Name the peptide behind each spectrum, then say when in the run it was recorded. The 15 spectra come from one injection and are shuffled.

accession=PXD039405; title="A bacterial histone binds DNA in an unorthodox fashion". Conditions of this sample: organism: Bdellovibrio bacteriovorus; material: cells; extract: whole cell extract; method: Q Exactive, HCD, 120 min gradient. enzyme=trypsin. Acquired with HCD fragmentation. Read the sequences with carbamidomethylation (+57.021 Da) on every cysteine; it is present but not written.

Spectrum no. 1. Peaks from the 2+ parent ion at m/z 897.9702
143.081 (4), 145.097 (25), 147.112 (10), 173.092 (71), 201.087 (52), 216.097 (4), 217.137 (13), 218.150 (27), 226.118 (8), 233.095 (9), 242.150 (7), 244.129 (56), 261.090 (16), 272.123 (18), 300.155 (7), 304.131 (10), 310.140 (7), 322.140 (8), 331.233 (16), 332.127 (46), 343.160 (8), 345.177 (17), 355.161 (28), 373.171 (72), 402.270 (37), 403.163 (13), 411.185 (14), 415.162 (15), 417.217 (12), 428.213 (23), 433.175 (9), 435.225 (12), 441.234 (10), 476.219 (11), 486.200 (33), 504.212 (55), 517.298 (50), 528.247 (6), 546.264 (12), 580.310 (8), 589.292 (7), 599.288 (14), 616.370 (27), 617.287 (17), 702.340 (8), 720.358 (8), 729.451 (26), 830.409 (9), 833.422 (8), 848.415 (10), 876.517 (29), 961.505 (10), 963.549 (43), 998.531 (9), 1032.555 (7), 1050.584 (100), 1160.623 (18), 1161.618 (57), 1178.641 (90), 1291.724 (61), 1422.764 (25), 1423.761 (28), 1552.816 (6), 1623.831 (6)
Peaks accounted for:
- y1 +K, 147.112
- y2 +A, 218.150
- y3 +I, 331.233
- y4 +A, 402.270
- y5 +D, 517.298
- y6 +V, 616.370
- y7 +L, 729.451
- y8 +F, 876.517
- y9 +S, 963.549
- y10 +S, 1050.584
- y11 +Q, 1178.641
- y12 +I, 1291.724
- y13 +M, 1422.764
- b2 +TA, 173.092
- b3 +A, 244.129
- b4 +E, 373.171
- b5 +M, 504.212
- y11-H2O, 1160.623
- y11-NH3, 1161.618
- b3-H2O, 226.118
- b4-H2O, 355.161
- b5-H2O, 486.200
- b6-H2O, 599.288
- a2, 145.097
- a4, 345.177
- a5, 476.219
- AA internal, 143.081
- AE internal, 201.087
- QS internal, 216.097
- EM-CO internal, 233.095
- IQ internal, 242.150
- EM internal, 261.090
- AAE internal, 272.123
- DAI internal, 300.155
- SSF-H2O internal, 304.131
- SSF internal, 322.140
- AEM internal, 332.127
- AAEM internal, 403.163
- SSFL internal, 435.225
- y13 iso1, 1423.761
Top hit: TAAEMIQSSFLVDAIAK
Confidence: confident
Close rivals: none close
Recorded at 129.2 min

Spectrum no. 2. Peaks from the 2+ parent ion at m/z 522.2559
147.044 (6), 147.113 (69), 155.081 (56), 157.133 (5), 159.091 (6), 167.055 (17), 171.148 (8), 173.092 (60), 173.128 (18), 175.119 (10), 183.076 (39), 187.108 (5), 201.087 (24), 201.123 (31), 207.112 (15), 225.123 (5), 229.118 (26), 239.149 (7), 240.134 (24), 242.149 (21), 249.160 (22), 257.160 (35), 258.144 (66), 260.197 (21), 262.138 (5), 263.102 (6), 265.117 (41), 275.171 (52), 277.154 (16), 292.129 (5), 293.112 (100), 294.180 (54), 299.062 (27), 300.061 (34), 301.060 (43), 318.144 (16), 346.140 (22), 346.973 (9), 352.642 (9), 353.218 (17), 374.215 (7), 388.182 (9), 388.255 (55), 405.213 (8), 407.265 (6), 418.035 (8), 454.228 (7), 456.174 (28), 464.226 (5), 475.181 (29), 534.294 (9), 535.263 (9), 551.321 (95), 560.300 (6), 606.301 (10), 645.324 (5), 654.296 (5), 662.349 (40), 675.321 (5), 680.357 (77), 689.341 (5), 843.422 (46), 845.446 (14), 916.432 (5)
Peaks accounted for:
- y1 +K, 147.113
- y2 +Q, 275.171
- y3 +L, 388.255
- y4 +Y, 551.321
- y5 +E, 680.357
- y6 +Y, 843.422
- b2 +EA, 201.087
- y2-H2O, 257.160
- y2-NH3, 258.144
- y4-NH3, 534.294
- y5-H2O, 662.349
- b2-H2O, 183.076
- b3-H2O, 346.140
- b4-H2O, 475.181
- a2, 173.092
- LQ internal, 242.149
- YL-CO internal, 249.160
- YE-CO internal, 265.117
- YL internal, 277.154
- YE internal, 293.112
- YLQ internal, 405.213
- YEY internal, 456.174
Top hit: EAYEYLQK
Confidence: confident
Close rivals: none close
Recorded at 63.4 min

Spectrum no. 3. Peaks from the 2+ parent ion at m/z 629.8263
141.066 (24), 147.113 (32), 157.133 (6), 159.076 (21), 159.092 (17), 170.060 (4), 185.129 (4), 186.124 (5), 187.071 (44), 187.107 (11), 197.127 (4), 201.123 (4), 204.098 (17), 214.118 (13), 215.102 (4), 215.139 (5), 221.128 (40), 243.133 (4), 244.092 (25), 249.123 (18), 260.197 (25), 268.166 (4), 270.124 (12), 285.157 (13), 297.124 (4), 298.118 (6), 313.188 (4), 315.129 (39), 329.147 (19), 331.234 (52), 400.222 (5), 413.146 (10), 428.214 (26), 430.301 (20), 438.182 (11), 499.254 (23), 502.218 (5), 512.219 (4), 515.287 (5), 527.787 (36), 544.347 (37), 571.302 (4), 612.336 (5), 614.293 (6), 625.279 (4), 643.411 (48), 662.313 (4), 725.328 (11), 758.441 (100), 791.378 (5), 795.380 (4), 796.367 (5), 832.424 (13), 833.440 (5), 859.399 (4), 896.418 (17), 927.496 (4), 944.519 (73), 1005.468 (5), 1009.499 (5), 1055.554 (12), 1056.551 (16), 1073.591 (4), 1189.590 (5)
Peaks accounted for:
- y1 +K, 147.113
- y2 +L, 260.197
- y3 +A, 331.234
- y4 +V, 430.301
- y5 +N, 544.347
- y6 +V, 643.411
- y7 +D, 758.441
- y8 +W, 944.519
- b2 +AD, 187.071
- b3 +Q, 315.129
- y8-NH3, 927.496
- y9-NH3, 1055.554
- y9-H2O 2+, 527.787
- a2, 159.076
- AL-CO internal, 157.133
- AL internal, 185.129
- VN-CO internal, 186.124
- DV-CO internal, 187.107
- VN internal, 214.118
- DV internal, 215.102
- DQ internal, 244.092
- NVA internal, 285.157
- VNV internal, 313.188
- DVN internal, 329.147
- DVNV internal, 428.214
- W immonium, 159.092
Top hit: ADQWDVNVALK
Confidence: confident
Close rivals: none close
Recorded at 101.9 min

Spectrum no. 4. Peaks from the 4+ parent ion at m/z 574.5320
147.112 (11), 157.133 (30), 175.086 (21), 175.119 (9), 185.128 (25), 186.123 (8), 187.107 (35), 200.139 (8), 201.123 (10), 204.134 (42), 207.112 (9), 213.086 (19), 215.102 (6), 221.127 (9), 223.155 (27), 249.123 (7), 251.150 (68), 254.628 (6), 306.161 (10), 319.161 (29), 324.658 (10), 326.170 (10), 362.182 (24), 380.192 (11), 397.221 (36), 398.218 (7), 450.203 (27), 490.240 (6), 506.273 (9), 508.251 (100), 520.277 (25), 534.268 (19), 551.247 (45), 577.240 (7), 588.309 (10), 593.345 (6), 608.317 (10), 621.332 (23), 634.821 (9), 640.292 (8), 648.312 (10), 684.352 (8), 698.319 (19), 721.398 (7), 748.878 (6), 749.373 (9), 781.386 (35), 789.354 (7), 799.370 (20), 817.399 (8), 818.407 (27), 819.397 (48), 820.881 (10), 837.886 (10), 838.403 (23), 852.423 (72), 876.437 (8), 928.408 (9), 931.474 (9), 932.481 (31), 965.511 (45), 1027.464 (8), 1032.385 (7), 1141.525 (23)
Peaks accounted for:
- y1 +K, 147.112
- y2 +G, 204.134
- y3 +D, 319.161
- y4 +M, 450.203
- y5 +T, 551.247
- y6 +F, 698.319
- y7 +T, 799.370
- y8 +E, 928.408
- y9 +V, 1027.464
- y10 +N, 1141.525
- y14 2+, 789.354
- y15 2+ +P, 837.886
- b2 +HL, 251.150
- b3 +E, 380.192
- b4 +Q, 508.251
- b4 2+, 254.628
- b5 +L, 621.332
- b11 2+, 634.821
- b12 2+ +V, 684.352
- b13 2+ +E, 748.878
- y2-H2O, 186.123
- y2-NH3, 187.107
- b3-H2O, 362.182
- b4-H2O, 490.240
- a2, 223.155
- LA-CO internal, 157.133
- LA internal, 185.128
- PD internal, 213.086
- TF-CO internal, 221.127
- TF internal, 249.123
- LPD internal, 326.170
- PDLAH internal, 534.268
- PDLAHN internal, 648.312
- b13 2+ iso1, 749.373
Top hit: HLEQLPDLAHNVETFTMDGK
Confidence: confident
Close rivals: none close
Recorded at 115.3 min

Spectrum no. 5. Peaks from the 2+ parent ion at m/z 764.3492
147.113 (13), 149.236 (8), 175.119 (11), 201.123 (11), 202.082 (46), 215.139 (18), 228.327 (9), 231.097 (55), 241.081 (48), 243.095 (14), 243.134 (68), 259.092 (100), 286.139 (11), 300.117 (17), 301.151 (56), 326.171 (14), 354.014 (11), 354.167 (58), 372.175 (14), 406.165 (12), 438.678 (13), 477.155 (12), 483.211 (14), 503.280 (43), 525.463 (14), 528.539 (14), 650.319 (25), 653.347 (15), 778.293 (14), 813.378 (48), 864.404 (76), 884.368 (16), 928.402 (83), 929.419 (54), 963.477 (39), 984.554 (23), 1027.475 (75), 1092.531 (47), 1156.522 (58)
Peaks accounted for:
- y1 +K, 147.113
- y5, 503.280
- y6 +M[+15.9949], 650.319
- y7 +Y, 813.378
- y8 +D, 928.402
- y9 +V, 1027.475
- y10 +E, 1156.522
- b2 +EE, 259.092
- b3 +I, 372.175
- y8-CH4SO, 864.404
- y9-CH4SO, 963.477
- b2-H2O, 241.081
- b3-H2O, 354.167
- b4-H2O, 483.211
- a2, 231.097
- EI-CO internal, 215.139
- EI internal, 243.134
Top hit: EEIEVDYM[+15.9949]GGEIK
Confidence: confident
Close rivals: none close
Recorded at 89.5 min

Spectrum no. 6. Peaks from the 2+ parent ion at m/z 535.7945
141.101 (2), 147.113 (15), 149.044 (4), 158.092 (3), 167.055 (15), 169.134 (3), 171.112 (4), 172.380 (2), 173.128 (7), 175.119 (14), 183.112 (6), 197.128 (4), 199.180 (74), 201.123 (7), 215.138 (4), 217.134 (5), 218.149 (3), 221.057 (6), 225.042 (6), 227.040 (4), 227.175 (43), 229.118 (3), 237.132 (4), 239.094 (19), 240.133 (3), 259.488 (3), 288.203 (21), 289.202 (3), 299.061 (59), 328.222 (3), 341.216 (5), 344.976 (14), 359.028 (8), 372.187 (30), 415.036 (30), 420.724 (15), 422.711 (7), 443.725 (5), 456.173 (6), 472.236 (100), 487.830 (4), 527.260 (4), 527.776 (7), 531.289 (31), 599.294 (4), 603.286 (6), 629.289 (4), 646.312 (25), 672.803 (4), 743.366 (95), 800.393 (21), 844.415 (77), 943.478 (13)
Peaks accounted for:
- y1 +R, 175.119
- y2 +I, 288.203
- y4 +NE, 531.289
- y5 +D, 646.312
- y6 +P, 743.366
- y6 2+, 372.187
- y7 +T, 844.415
- y7 2+, 422.711
- b2 +LI, 227.175
- b3 +T, 328.222
- y1-NH3, 158.092
- y5-NH3, 629.289
- a2, 199.180
- IT-H2O internal, 197.128
- IT internal, 215.138
- PDNE internal, 456.173
Top hit: LITPDNEIR
Confidence: confident
Close rivals: none close
Recorded at 69.2 min

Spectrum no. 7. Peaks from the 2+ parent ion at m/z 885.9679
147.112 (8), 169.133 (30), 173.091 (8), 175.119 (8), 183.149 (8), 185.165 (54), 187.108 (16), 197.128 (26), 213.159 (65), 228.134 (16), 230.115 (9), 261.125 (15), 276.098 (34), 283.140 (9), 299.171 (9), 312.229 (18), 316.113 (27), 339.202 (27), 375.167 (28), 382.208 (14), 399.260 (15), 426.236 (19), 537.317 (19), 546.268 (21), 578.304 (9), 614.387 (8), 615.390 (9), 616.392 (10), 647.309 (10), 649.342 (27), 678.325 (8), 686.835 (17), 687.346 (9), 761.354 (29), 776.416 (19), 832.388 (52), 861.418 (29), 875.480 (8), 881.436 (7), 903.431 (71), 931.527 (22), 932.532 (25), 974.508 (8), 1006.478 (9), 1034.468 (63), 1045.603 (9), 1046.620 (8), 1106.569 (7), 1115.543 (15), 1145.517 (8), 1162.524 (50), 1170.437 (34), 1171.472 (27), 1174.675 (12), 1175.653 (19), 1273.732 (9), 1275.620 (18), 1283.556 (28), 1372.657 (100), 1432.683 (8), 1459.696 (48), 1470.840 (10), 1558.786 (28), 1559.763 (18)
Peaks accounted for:
- y1 +R, 175.119
- y5, 546.268
- y6 +T, 647.309
- y7 +N, 761.354
- y8 +A, 832.388
- y9 +A, 903.431
- y10 +M, 1034.468
- y11 +Q, 1162.524
- y12 +L, 1275.620
- y13 +P, 1372.657
- y13 2+, 686.835
- y14 +S, 1459.696
- b2 +VI, 213.159
- b3 +V, 312.229
- b4 +S, 399.260
- y13-NH3 2+, 678.325
- a2, 185.165
- VS internal, 187.108
- PLQ internal, 339.202
- SPLQ internal, 426.236
Top hit: VIVSPLQMAANTGGQER
Confidence: probable
Close rivals: none close
Recorded at 103.9 min

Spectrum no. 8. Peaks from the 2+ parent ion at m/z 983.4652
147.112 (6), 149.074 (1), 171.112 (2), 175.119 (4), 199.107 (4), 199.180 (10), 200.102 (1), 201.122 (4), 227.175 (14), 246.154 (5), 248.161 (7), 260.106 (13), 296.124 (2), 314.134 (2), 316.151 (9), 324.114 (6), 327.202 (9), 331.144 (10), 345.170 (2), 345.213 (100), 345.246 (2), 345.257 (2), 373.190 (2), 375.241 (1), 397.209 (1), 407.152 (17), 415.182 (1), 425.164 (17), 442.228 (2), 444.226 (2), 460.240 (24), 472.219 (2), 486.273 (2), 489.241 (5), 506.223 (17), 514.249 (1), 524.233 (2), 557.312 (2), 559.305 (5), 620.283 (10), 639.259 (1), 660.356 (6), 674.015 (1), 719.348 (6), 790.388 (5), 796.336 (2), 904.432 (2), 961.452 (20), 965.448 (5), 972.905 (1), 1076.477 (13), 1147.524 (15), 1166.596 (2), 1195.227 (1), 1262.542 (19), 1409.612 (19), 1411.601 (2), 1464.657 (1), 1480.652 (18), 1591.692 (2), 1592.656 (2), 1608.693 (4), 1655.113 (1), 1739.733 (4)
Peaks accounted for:
- y1 +R, 175.119
- y2 +A, 246.154
- y4 +NE, 489.241
- y5 +M, 620.283
- y6 +V, 719.348
- y7 +A, 790.388
- y8 +N, 904.432
- y9 +G, 961.452
- y10 +D, 1076.477
- y11 +A, 1147.524
- y12 +D, 1262.542
- y13 +F, 1409.612
- y14 +A, 1480.652
- y15 +Q, 1608.693
- y16 +M, 1739.733
- b2 +II, 227.175
- b4 +MQ, 486.273
- b5 +A, 557.312
- y4-NH3, 472.219
- y15-NH3, 1591.692
- y15-NH3 2+, 796.336
- a2, 199.180
- MQA internal, 331.144
- IMQ internal, 373.190
- IMQA internal, 444.226
Top hit: IIMQAFDADGNAVMNEAR
Confidence: confident
Close rivals: none close
Recorded at 116.6 min

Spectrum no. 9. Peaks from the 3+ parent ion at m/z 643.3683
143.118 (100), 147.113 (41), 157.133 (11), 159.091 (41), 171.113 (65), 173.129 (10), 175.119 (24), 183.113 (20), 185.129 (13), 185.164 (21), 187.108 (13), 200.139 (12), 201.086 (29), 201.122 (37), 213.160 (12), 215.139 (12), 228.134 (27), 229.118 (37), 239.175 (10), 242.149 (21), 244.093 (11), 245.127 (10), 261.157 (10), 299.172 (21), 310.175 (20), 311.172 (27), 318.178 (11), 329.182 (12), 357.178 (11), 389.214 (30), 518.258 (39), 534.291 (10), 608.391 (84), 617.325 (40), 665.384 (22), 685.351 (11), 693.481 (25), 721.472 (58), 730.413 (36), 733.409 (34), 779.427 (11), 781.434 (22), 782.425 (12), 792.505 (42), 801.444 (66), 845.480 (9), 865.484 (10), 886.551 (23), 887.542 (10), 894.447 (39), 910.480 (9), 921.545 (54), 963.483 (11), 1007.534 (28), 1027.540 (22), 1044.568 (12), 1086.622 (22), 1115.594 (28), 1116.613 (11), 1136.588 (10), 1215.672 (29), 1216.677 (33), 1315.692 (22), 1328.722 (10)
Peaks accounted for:
- y1 +K, 147.113
- y2 +Y, 310.175
- y6, 779.427
- y7 +D, 894.447
- y8 +L, 1007.534
- y9 +E, 1136.588
- b6, 608.391
- b7 +L, 721.472
- b8 +A, 792.505
- b9 +E, 921.545
- y4-NH3, 534.291
- b15-NH3 2+, 801.444
- LDQ internal, 357.178
Top hit: IRVPAALAELDLDQLYK
Confidence: confident
Close rivals: none close
Recorded at 126.3 min

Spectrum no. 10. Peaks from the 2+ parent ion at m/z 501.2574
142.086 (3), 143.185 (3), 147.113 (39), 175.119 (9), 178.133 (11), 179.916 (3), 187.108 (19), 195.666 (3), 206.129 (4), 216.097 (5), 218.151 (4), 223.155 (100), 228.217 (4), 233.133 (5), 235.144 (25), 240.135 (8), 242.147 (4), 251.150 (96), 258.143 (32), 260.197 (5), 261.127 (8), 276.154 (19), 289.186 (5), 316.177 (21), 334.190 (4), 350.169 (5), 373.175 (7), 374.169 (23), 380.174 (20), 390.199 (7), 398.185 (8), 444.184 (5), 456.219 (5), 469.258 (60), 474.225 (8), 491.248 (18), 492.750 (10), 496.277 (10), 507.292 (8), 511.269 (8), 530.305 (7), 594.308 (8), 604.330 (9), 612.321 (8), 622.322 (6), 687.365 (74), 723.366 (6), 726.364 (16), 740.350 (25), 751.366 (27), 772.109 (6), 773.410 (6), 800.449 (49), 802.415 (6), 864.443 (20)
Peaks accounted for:
- y1 +K, 147.113
- y2 +E, 276.154
- y3 +N, 390.199
- y4 +T, 491.248
- y5 +L, 604.330
- y6 +M[+15.9949], 751.366
- y7 +L, 864.443
- b2 +HL, 251.150
- b3 +M[+15.9949], 398.185
- b4 +L, 511.269
- b5 +T, 612.321
- b6 +N, 726.364
- y2-H2O, 258.143
- y3-NH3, 373.175
- y4-NH3, 474.225
- y6-CH4SO, 687.365
- y7-CH4SO, 800.449
- b3-CH4SO, 334.190
- b3-H2O, 380.174
- b5-H2O, 594.308
- a2, 223.155
- precursor-CH4SO 2+, 469.258
- precursor-NH3 2+, 492.750
- TN internal, 216.097
- LM[+15.9949]-CO internal, 233.133
- LM[+15.9949] internal, 261.127
Top hit: HLM[+15.9949]LTNEK
Confidence: confident
Close rivals: none close
Recorded at 39.6 min

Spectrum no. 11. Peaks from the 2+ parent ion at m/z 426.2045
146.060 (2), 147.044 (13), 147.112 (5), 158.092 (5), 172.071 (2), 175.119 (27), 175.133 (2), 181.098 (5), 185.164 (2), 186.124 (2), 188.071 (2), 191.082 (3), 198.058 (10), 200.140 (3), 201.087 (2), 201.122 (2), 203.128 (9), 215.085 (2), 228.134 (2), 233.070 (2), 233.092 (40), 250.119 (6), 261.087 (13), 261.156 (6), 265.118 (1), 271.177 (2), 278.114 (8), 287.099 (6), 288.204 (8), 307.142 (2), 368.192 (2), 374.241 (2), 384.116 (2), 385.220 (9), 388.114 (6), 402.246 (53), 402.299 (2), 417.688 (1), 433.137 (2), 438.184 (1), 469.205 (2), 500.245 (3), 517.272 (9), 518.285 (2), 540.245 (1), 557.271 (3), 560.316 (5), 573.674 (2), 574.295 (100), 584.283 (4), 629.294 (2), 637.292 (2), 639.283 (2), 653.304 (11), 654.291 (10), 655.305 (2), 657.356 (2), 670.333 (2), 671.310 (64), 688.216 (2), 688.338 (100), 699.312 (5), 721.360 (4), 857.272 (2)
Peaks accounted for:
- y1 +R, 175.119
- y2 +L, 288.204
- y3 +N, 402.246
- y4 +D, 517.272
- y5 +G, 574.295
- y6 +N, 688.338
- b2 +YN, 278.114
- y1-NH3, 158.092
- y2-NH3, 271.177
- y3-NH3, 385.220
- y4-NH3, 500.245
- y5-NH3, 557.271
- y6-H2O, 670.333
- y6-NH3, 671.310
- b2-NH3, 261.087
- b4-NH3, 433.137
- a2, 250.119
- a3, 307.142
- precursor-NH3 2+, 417.688
- NG internal, 172.071
- NL-CO internal, 200.140
- NL internal, 228.134
- NGD internal, 287.099
Top hit: YNGDNLR
Confidence: confident
Close rivals: none close
Recorded at 39.9 min

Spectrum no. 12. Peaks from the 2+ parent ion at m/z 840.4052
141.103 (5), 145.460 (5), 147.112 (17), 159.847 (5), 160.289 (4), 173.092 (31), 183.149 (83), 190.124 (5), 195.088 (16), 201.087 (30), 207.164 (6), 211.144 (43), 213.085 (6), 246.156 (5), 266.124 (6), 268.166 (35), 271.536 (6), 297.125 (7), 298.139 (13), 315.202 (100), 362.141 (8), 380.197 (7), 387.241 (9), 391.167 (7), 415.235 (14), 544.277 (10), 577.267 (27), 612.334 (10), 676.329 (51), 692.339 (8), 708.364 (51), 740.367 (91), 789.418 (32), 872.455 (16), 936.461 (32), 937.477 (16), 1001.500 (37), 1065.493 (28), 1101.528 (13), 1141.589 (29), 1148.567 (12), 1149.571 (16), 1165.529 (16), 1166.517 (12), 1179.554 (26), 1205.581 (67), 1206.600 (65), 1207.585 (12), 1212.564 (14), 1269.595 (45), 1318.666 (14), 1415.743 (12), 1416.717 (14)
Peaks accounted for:
- y1 +K, 147.112
- y3 +PA, 315.202
- y5 +M[+15.9949]D, 577.267
- y6 +V, 676.329
- y7 +I, 789.418
- y8 +M[+15.9949], 936.461
- y9 +E, 1065.493
- y10 +F, 1212.564
- y11 +G, 1269.595
- y13 2+ +PL, 740.367
- b2 +AE, 201.087
- b3 +P, 298.139
- y6-CH4SO, 612.334
- y8-CH4SO, 872.455
- y9-CH4SO, 1001.500
- y10-CH4SO, 1148.567
- y11-CH4SO, 1205.581
- y12-CH4SO, 1318.666
- y13-CH4SO 2+, 708.364
- a2, 173.092
- PL-CO internal, 183.149
- PL internal, 211.144
- DP internal, 213.085
- PLG internal, 268.166
- VM[+15.9949]D internal, 362.141
- PLGF internal, 415.235
- PLGFE internal, 544.277
- y10-CH4SO iso1, 1149.571
Top hit: AEPLGFEM[+15.9949]IVM[+15.9949]DPAK
Confidence: confident
Close rivals: none close
Recorded at 113.3 min

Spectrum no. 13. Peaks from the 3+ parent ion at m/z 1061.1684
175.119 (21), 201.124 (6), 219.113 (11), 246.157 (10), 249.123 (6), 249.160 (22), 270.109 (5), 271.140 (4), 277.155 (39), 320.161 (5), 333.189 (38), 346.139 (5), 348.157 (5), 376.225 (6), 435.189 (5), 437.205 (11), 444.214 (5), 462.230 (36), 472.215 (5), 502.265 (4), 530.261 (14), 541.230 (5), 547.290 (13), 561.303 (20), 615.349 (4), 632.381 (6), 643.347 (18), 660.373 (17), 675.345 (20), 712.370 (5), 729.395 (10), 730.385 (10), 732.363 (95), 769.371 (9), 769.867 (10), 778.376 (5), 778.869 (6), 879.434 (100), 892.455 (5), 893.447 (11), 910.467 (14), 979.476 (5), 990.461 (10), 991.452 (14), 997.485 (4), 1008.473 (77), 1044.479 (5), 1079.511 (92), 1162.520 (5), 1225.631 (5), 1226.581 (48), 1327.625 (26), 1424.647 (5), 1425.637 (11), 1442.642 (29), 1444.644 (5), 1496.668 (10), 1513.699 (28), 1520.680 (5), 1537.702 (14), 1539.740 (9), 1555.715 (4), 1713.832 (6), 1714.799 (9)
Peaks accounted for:
- y1 +R, 175.119
- y2 +A, 246.157
- y3 +S, 333.189
- y4 +E, 462.230
- y5 +V, 561.303
- y6 +N, 675.345
- y7 +G, 732.363
- y8 +F, 879.434
- y9 +E, 1008.473
- y10 +A, 1079.511
- y11 +F, 1226.581
- y12 +T, 1327.625
- y13 +D, 1442.642
- y14 +A, 1513.699
- y16 +SL, 1713.832
- b2 +IY, 277.155
- b3 +V, 376.225
- b5 +GN, 547.290
- b6 +L, 660.373
- b8 +SY, 910.467
- b9 +S, 997.485
- b14, 1555.715
- y4-H2O, 444.214
- y9-H2O, 990.461
- y9-NH3, 991.452
- y13-H2O, 1424.647
- y13-NH3, 1425.637
- y14-NH3, 1496.668
- b5-NH3, 530.261
- b6-NH3, 643.347
- b7-H2O, 729.395
- b7-NH3, 730.385
- b8-H2O, 892.455
- b8-NH3, 893.447
- b9-H2O, 979.476
- b14-H2O, 1537.702
- a2, 249.160
- a6, 632.381
- LS internal, 201.124
- FA internal, 219.113
- TF internal, 249.123
- VGN internal, 271.140
- YVG internal, 320.161
- FAE internal, 348.157
- ADTF internal, 435.189
Top hit: IYVGNLSYSLDDQSLADTFAEFGNVESAR
Confidence: confident
Close rivals: none close
Recorded at 139.7 min

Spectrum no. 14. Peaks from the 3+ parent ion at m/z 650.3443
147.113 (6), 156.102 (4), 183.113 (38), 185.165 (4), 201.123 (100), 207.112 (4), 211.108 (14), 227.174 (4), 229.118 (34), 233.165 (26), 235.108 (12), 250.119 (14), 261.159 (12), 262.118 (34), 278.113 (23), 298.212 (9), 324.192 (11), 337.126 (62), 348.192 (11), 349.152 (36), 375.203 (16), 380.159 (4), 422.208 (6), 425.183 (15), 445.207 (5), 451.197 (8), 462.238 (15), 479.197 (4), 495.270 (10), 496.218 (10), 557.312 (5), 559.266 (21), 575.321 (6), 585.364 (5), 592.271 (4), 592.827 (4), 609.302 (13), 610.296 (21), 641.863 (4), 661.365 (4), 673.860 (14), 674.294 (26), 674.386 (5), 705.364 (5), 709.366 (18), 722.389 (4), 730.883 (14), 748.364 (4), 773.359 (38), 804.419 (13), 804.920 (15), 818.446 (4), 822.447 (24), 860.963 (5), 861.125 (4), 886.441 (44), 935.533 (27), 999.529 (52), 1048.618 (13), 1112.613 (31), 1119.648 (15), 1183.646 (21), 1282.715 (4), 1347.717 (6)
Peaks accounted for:
- y1 +K, 147.113
- y3 +M[+15.9949]Q, 422.208
- y4 +H, 559.266
- y5 +D, 674.294
- y6 +V, 773.359
- y7 +L, 886.441
- y8 +L, 999.529
- y9 +I, 1112.613
- y10 +A, 1183.646
- y11 2+ +Y, 673.860
- y12 2+ +N, 730.883
- y13 2+ +F, 804.419
- y14 2+ +L, 860.963
- b2 +EV, 229.118
- y4-CH4SO, 495.270
- y5-CH4SO, 610.296
- y6-CH4SO, 709.366
- y7-CH4SO, 822.447
- y8-CH4SO, 935.533
- y9-CH4SO, 1048.618
- y10-CH4SO, 1119.648
- y11-CH4SO, 1282.715
- y11-CH4SO 2+, 641.863
- b2-H2O, 211.108
- b3-H2O, 324.192
- b6-H2O, 748.364
- a2, 201.123
- YA-CO internal, 207.112
- IL internal, 227.174
- LF-CO internal, 233.165
- YA internal, 235.108
- NY-CO internal, 250.119
- LF internal, 261.159
- FN internal, 262.118
- NY internal, 278.113
- AIL internal, 298.212
- YAI internal, 348.192
- NYA internal, 349.152
- LFN internal, 375.203
- FNY internal, 425.183
- NYAI internal, 462.238
- FNYA internal, 496.218
- y13 2+ iso1, 804.920
Top hit: EVLFNYAILLVDHM[+15.9949]QK
Confidence: confident
Close rivals: none close
Recorded at 127.9 min

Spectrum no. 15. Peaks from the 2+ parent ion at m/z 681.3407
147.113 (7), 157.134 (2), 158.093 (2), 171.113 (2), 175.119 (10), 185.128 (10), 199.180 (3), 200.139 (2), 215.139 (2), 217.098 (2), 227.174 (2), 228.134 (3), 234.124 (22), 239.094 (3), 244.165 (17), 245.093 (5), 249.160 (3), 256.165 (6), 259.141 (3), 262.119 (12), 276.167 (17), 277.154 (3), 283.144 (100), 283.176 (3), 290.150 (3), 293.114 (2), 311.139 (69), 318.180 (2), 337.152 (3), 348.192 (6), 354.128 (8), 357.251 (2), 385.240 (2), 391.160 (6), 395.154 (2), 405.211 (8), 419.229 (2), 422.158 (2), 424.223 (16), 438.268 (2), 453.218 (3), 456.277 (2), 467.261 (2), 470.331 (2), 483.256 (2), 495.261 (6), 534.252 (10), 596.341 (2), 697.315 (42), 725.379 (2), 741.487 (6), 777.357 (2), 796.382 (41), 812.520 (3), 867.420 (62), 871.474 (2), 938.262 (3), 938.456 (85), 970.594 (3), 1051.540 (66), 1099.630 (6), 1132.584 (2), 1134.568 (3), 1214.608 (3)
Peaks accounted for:
- y1 +R, 175.119
- y2 +T, 276.167
- y3 +E, 405.211
- y4 +E, 534.252
- y5 +Y, 697.315
- y6 +V, 796.382
- y7 +A, 867.420
- y8 +A, 938.456
- y9 +L, 1051.540
- y10 +Y, 1214.608
- b2 +FY, 311.139
- b3 +L, 424.223
- b4 +A, 495.261
- y1-NH3, 158.093
- y2-NH3, 259.141
- a2, 283.144
- LA-CO internal, 157.134
- AV internal, 171.113
- LA internal, 185.128
- YL-CO internal, 249.160
- LAA internal, 256.165
- YL internal, 277.154
- YE internal, 293.114
- YLA internal, 348.192
- YLAA internal, 419.229
- YEE internal, 422.158
Top hit: FYLAAVYEETR
Confidence: confident
Close rivals: none close
Recorded at 112.3 min